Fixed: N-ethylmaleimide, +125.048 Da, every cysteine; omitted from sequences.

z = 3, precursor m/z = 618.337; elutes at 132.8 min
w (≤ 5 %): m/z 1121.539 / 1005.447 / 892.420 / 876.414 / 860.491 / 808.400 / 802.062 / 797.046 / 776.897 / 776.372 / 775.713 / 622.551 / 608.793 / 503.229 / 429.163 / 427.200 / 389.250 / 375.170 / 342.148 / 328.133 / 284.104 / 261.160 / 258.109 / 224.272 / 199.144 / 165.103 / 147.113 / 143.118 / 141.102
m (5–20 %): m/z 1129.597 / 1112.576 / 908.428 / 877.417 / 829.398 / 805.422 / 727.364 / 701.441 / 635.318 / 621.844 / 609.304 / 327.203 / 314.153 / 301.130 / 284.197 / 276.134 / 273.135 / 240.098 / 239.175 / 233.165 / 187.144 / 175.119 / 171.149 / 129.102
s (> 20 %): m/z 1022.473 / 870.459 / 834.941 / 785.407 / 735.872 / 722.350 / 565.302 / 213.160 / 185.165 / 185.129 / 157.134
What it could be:
1. IAVVCIPSEDELKRR (confidence 99%)
Mods: only the fixed ones
Chemical formula: C80H137N23O25S
Explained intensity: 60%
Bonds covered: 8 of 14
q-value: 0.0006
Measured neutral mass: 1851.989 Da
Order taken from the database: P7-D10, E11-R14
Ion assignments:
* 785.407 = y12²⁺
* 735.872 = y11²⁺
* 834.941 = y13²⁺
* 185.129 = b2
* 870.459 = y14²⁺
* 565.302 = y9²⁺
* 157.134 = a2
* 284.197 = b3
* 621.844 = y10²⁺
* 175.119 = y1
* 171.149 = internal VV-CO
* 314.153 = internal CI-CO
* 727.364 = y11-NH3²⁺
* 1112.576 = y9-NH3
* 1129.597 = y9
* 701.441 = y5
* 199.144 = internal VV
* 429.163 = internal PSED
* 328.133 = internal VC
* 427.200 = internal VVC
* 776.897 = y12-NH3²⁺
* 342.148 = internal CI

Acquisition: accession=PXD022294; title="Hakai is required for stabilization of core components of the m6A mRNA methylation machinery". Sample: Drosophila melanogaster. Experimental condition: strain: S2R+; material: cells; genotype: control knockdown (lacZ dsRNA). Digestion of the proteins employed trypsin. Acquisition: HCD on Q Exactive Plus.